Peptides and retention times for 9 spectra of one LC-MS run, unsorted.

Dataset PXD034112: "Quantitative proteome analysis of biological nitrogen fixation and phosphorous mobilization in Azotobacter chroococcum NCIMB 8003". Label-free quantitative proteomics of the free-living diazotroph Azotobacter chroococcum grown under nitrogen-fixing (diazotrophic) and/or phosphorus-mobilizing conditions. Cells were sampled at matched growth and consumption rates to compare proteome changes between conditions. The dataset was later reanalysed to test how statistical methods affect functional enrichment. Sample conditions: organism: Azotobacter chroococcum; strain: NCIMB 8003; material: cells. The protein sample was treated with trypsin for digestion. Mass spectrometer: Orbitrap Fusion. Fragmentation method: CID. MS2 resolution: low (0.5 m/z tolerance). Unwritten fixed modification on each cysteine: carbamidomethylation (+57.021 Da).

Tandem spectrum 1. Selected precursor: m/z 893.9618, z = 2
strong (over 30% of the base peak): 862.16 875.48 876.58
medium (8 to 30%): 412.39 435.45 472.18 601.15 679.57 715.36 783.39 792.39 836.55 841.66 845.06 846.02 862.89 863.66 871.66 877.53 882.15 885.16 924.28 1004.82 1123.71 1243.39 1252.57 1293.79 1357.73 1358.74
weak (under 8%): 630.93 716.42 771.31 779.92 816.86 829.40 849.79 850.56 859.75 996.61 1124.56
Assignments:
mz,ion
783.39,y7
1123.71,y10
630.93,y11++
1357.73,y12
679.57,y12++
715.36,y13++
771.31,y14++
850.56,y16++
792.39,b8
841.66,y16-H2O++
412.39,b5-H2O
885.16,precursor-H2O++
1124.56,y10 M+1
1358.74,y12 M+1
Candidate sequences:
1. SGTLAPHQIVGM[Oxidation]GEAFR (confident, 99%)
Retention time: 43.7 min

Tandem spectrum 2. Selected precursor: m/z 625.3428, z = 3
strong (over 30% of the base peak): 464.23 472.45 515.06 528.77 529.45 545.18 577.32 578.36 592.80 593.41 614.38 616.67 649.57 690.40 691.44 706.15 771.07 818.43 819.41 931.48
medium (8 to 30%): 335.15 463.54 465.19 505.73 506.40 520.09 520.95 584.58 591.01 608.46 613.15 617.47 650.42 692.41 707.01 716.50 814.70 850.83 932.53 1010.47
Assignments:
mz,ion
335.15,y2
464.23,y3
577.32,y4
690.40,y5
818.43,y6
931.48,y7
716.50,b7
472.45,b9++
528.77,b10++
592.80,b11++
649.57,b12++
706.15,b13++
465.19,y3 M+1
691.44,y5 M+1
932.53,y7 M+1
Candidate sequences:
1. RKGSTGENLLQLLECR (confident, 99%)
Retention time: 56.4 min

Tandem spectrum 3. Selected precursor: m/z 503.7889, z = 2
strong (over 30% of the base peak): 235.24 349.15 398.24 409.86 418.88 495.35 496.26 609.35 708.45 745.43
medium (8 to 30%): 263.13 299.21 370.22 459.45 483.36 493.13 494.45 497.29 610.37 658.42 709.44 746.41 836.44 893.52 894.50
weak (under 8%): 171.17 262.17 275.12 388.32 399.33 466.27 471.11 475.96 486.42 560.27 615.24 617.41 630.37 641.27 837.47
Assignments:
mz,ion
262.17,y2
349.15,y3
496.26,y4
609.35,y5
708.45,y6
836.44,y7
418.88,y7++
893.52,y8
171.17,b2
299.21,b3
398.24,b4
658.42,b6
745.43,b7
641.27,b6-NH3
370.22,a4
483.36,a5
630.37,a6
399.33,b4 M+1
497.29,y4 M+1
610.37,y5 M+1
709.44,y6 M+1
746.41,b7 M+1
837.47,y7 M+1
894.50,y8 M+1
Candidate sequences:
1. LGQVLFSDK (confident, 99%)
Retention time: 48.0 min

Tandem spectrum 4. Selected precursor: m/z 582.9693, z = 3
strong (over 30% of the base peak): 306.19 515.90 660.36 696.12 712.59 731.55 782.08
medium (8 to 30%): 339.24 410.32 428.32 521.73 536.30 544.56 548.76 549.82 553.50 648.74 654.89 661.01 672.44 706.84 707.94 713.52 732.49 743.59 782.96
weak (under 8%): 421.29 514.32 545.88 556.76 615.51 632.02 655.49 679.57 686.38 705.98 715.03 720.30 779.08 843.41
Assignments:
mz,ion
306.19,y2
421.29,y3
536.30,y4
720.30,y6
545.88,y9++
632.02,y11++
660.36,y12++
696.12,y13++
731.55,y14++
782.08,y15++
521.73,y15+++
428.32,b5
339.24,b4-H2O
410.32,b5-H2O
654.89,b14-H2O++
712.59,b15-H2O++
Candidate sequences:
1. ALTAAGGDIEKAIDDMR (confident, 99%)
Retention time: 61.7 min

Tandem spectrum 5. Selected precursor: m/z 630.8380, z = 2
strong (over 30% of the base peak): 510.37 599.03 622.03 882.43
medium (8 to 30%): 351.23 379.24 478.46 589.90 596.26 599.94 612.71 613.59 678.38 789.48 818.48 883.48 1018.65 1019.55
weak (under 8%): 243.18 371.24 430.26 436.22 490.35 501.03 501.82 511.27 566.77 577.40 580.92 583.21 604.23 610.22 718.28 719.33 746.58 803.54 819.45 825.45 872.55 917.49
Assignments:
mz,ion
430.26,y4
577.40,y5
678.38,y6
825.45,y7
882.43,y8
1019.55,y9
510.37,y9++
566.77,y10++
379.24,b4
436.22,b5
583.21,b6
351.23,a4
622.03,precursor-H2O++
883.48,y8 M+1
Candidate sequences:
1. AGIHGFTM[Oxidation]ALAR (confident, 99%)
Retention time: 39.8 min

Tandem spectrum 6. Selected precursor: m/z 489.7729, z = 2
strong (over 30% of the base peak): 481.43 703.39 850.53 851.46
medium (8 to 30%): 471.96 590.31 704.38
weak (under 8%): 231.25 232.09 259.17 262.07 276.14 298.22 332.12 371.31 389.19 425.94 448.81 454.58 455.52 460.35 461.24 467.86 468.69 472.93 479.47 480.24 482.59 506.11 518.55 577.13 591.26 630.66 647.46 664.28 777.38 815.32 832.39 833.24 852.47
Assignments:
mz,ion
332.12,y3
461.24,y4
231.25,y4++
590.31,y5
703.39,y6
850.53,y7
276.14,b2
389.19,b3
647.46,b5
259.17,b2-NH3
371.31,b3-H2O
815.32,b7-NH3
591.26,y5 M+1
704.38,y6 M+1
851.46,y7 M+1
Candidate sequences:
1. KFLEENAK (confident, 99%)
Retention time: 23.1 min

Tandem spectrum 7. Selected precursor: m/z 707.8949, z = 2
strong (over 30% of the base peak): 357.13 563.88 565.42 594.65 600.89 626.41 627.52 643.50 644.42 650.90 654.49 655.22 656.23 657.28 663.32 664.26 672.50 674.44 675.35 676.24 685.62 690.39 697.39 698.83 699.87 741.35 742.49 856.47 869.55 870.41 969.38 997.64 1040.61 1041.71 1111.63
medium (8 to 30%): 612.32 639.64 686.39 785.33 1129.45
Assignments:
mz,ion
674.44,y7
1129.45,y11
565.42,y11++
600.89,y12++
357.13,b4
626.41,b6
741.35,b7
869.55,b8
997.64,b9
698.83,precursor-H2O++
742.49,b7 M+1
870.41,b8 M+1
Candidate sequences:
1. TLAAIRDQKEGAAA (confident, 99%)
Retention time: 28.0 min

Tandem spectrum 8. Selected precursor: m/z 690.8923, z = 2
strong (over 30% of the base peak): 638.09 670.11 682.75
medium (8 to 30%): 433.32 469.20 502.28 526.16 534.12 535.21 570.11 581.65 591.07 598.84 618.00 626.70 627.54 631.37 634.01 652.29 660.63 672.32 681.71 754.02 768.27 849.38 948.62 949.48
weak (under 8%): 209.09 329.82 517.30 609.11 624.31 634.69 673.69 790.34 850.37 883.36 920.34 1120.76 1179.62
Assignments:
mz,ion
433.32,y4
631.37,y6
768.27,y7
598.84,y11++
849.38,b8
948.62,b9
1120.76,b11
618.00,b12++
1179.62,y11-NH3
681.71,precursor-H2O++
682.75,precursor-NH3++
949.48,b9 M+1
Candidate sequences:
1. AIENGKHVVTANK (confident, 99%)
Retention time: 18.4 min

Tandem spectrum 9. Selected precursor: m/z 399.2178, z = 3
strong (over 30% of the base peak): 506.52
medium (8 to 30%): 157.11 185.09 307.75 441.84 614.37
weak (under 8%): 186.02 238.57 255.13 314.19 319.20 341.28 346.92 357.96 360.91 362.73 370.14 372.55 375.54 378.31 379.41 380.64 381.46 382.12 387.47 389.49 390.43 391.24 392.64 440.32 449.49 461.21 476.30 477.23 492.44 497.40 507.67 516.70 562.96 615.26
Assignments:
mz,ion
379.41,y3
476.30,y4
441.84,y7++
506.52,y8++
562.96,y9++
185.09,b2
360.91,b6++
497.40,y8-H2O++
157.11,a2 or y1-H2O
477.23,y4 M+1
Candidate sequences:
1. ALESRYPFGR (confident, 99%)
Retention time: 37.9 min